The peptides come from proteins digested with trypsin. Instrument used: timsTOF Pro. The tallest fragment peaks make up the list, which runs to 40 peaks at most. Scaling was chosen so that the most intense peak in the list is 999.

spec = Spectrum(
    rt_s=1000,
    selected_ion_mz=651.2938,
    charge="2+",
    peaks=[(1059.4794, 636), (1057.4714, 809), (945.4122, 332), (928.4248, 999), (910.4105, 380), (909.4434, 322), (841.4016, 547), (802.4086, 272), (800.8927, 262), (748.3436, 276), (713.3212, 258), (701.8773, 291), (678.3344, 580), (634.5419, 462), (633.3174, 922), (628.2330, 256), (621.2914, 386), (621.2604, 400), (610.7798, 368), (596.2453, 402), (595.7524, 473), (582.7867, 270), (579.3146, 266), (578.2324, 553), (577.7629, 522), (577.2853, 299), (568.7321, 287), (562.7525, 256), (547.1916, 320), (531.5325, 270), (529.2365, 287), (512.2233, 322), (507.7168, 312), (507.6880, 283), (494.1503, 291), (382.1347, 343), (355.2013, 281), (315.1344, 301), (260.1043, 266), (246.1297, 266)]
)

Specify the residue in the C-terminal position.
R, that is, arginine.

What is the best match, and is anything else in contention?
1. FPESYTTEATR	99%

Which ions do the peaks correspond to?
y9++ (529.2365), y5 (577.2853), y10++ (577.7629), y6 (678.3344), y7 (841.4016), y8-H2O (910.4105), y8 (928.4248), y9 (1057.4714)